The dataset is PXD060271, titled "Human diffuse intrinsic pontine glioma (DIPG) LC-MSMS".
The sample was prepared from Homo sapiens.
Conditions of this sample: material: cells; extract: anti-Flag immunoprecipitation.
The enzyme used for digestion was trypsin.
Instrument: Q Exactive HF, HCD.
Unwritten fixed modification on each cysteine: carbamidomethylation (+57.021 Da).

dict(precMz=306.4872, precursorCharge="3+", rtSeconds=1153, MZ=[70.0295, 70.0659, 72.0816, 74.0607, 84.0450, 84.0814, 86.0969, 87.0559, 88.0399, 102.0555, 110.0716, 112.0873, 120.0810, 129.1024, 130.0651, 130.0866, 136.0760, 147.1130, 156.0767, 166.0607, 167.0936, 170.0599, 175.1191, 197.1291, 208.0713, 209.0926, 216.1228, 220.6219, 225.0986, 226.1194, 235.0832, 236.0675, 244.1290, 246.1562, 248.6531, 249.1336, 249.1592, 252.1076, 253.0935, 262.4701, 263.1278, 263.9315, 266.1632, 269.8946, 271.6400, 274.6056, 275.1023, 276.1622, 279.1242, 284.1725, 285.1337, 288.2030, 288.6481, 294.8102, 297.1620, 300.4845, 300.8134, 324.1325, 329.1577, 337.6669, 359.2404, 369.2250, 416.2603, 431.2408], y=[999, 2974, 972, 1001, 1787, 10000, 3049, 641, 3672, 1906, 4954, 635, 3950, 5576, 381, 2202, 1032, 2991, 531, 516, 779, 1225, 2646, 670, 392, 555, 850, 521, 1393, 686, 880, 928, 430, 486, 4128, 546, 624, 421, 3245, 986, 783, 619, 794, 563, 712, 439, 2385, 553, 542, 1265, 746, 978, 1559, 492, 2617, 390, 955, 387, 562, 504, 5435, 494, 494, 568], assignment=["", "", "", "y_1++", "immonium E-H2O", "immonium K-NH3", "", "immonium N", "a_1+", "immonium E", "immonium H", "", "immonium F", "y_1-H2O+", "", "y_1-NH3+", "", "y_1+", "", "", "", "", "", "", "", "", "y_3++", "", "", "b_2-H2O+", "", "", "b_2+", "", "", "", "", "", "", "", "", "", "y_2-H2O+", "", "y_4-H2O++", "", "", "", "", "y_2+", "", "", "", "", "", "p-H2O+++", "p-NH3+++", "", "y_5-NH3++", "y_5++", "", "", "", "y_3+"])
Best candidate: DKNEFHK, 0.95
PTMs: none; Molecular formula: C40H60N12O13; Mass error: -0.6 ppm; Intensity explained: 48%; Protein: Ribosome biogenesis protein WDR12 (WDR12, Q9GZL7); Position in protein: 43-49; Protein's organism: Homo sapiens; Precursor neutral mass: 916.440 Da